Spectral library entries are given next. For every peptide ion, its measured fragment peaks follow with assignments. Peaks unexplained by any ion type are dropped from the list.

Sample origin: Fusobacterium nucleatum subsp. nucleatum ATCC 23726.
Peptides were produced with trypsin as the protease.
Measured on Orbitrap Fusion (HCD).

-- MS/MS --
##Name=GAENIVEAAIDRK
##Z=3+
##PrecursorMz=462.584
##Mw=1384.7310
        mz  abundance Annotation
   129.066         42         b2
   129.102         25      y1-18
   130.086         13      y1-17
   147.113         23         y1
   258.109          6         b3
   266.167          4       y4^2
   272.125          5 internal-EAA
   286.188         10      y2-17
   300.156         15 internal-VEA
   301.686          7       y5^2
   303.215         44         y2
   315.131          6 internal-AEN
   327.204          7 internal-NIV
   337.204          7       y6^2
   339.167         16 internal-ENI-18
   342.203          6 internal-IVE
   357.178         23 internal-ENI
   371.194          7 internal-VEAA
   372.153          4         b4
   392.721         18    y7-18^2
   393.216         15    y7-17^2
   401.216         11      y3-17
   401.725          7       y7^2
   418.242         31         y3
   428.216          6 internal-AENI
   451.260          8       y8^2
   468.210          4      b5-17
   485.237          6         b5
   531.327         39         y4
   602.364         50         y5
   655.391          4      y6-18
   673.401         89         y6
   784.434         19      y7-18
   802.444        100         y7
   884.491          4      y8-17
   901.513         69         y8
  1014.597          6         y9
P(correct): 0.99

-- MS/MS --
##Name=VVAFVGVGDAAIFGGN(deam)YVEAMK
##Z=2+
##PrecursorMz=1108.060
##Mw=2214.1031
        mz  abundance Annotation
   171.149         33         a2
   199.144         68         b2
   244.093         20 internal-GDA
   256.165         22 internal-VGV
   258.109         21 internal-DAA
   270.182        100         b3
   278.153         18         y2
   300.155         23 internal-VEA
   318.182         53 internal-VAF
   332.126         15 internal-EAM
   336.119         23 internal-GN(deam)Y
   343.163         15 internal-VGDA
   349.191         46         y3
   375.204         19 internal-AFVG
   389.256         37         a4
   417.250         51         b4
   463.218         23 internal-YVEA
   478.233         41         y4
   573.341         40         b6
   577.303         42         y5
   740.366         67         y6
   855.392         36         y7
   912.407         21         y8
   969.438         62         y9
  1116.507         37        y10
  1229.592         20        y11
P(correct): 0.98

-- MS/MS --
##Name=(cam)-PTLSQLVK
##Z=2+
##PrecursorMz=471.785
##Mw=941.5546
        mz  abundance Annotation
   101.071          4 immonium Q
   127.087        100         a1
   129.102          6      y1-18
   130.086          6      y1-17
   147.113         10         y1
   183.113          5 internal-LS-18
   185.165          1 internal-LV-28
   187.144          4 internal-TL-28
   197.129          2 internal-TL-18
   198.088          1 internal-SQ-18
   201.124          1 internal-LS
   213.160          1 internal-LV
   215.139          6 internal-TL
   216.098         10 internal-SQ
   228.135          7         a2
   228.171          1      y2-18
   238.119         11      b2-18
   242.150          2 internal-QL
   246.182          7         y2
   256.130          7         b2
   284.161          2 internal-TLS-18
   302.172          1 internal-TLS
   311.172          5 internal-LSQ-18
   329.183         15 internal-LSQ
   341.219          2         a3
   351.203          8      b3-18
   359.266          6         y3
   369.214          3         b3
   428.251          3         a4
   430.230          3 internal-TLSQ
   438.236          4      b4-18
   442.267          4 internal-LSQL
   456.246          2         b4
   487.325          2         y4
   566.294          3      b5-18
   574.357          8         y5
   584.304          2         b5
   687.441          8         y6
   788.489         11         y7
P(correct): 0.90

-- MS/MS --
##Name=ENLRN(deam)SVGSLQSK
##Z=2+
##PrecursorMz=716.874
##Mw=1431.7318
        mz  abundance Annotation
   129.102         78      y1-18
   130.086         32      y1-17
   147.113         61         y1
   173.129          7 internal-SL-28
   200.140          7 internal-NL-28
   201.124         11 internal-SL
   216.098         16         a2
   216.135         27      y2-18
   226.082          9      b2-18
   228.134          9 internal-NL
   234.145         93         y2
   240.135         14 internal-GSL-18
   242.151         13 internal-LQ
   244.093         27         b2
   244.130          9 internal-SVG
   258.146         19 internal-GSL
   344.194         31      y3-18
   345.178         51      y3-17
   357.178          8         b3
   362.204         50         y3
   475.289         11         y4
   499.264          6 internal-NLRN(deam)
   513.278         34         b4
   610.297         10      b5-18
   619.343         16         y6
   628.307        100         b5
   700.395          7      y7-18
   707.870         22 parent-18^2
   708.368         31 parent-17^2
   786.412         12         a7
   805.444         32         y8
   814.407         18         b7
   871.430         25         b8
   920.470         11         y9
   930.465         18         a9
   940.451         35      b9-18
   958.461         62         b9
  1043.550         70        a10
  1053.535          8     b10-18
  1071.545         52        b10
  1171.609         25        a11
  1199.605         34        b11
  1258.644          9        a12
  1286.638         12        b12
P(correct): 0.99